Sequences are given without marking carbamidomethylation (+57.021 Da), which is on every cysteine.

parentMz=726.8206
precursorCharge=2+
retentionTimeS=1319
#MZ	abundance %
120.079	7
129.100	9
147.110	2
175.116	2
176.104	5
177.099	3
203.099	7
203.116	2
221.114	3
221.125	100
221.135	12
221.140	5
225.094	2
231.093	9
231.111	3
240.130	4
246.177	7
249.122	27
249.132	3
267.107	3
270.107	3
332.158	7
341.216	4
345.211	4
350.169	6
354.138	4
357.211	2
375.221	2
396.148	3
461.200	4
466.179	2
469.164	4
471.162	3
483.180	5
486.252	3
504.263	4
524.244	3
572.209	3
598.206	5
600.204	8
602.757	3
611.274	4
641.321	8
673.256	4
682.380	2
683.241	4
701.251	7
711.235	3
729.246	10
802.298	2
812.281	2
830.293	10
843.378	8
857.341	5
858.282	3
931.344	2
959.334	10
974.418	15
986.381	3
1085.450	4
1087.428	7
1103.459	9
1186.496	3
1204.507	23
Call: TFTEMDSHEEKV (99%)
PTMs: none
Formula: C61H93N15O24S
Matched intensity: 62%
Protein: Coatomer subunit delta (ARCN1, P48444)
Residues: 132-143
Taxon: Homo sapiens
Order not shown by the fragments: T1-F2, D6-S7, K11-V12
Labelled peaks: {"246.177": "y2", "375.221": "y3", "504.263": "y4", "641.321": "y5", "843.378": "y7", "974.418": "y8", "1103.459": "y9", "1204.507": "y10", "602.757": "y10++", "249.122": "b2", "350.169": "b3", "357.211": "y3-H2O", "486.252": "y4-H2O", "1085.450": "y9-H2O", "1186.496": "y10-H2O", "231.111": "b2-H2O", "332.158": "b3-H2O", "461.200": "b4-H2O", "466.179": "b8-H2O++", "221.125": "a2", "225.094": "internal SH", "267.107": "internal HE", "354.138": "internal SHE", "396.148": "internal HEE", "469.164": "internal DSHE", "471.162": "internal MDSH", "483.180": "internal SHEE", "524.244": "internal HEEK", "120.079": "immonium F"}

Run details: The sample originates from Homo sapiens. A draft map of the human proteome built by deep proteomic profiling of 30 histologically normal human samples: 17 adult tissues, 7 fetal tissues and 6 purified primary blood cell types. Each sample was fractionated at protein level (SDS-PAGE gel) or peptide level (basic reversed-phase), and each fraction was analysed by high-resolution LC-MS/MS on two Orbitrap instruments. Conditions of this sample: clinical group: histologically normal; time: adult; material: monocytes; extract: basic reversed-phase peptide fractionation; method: basic reversed-phase fractionation, LTQ Orbitrap Elite; fraction: 11. Ion dissociation was performed by HCD.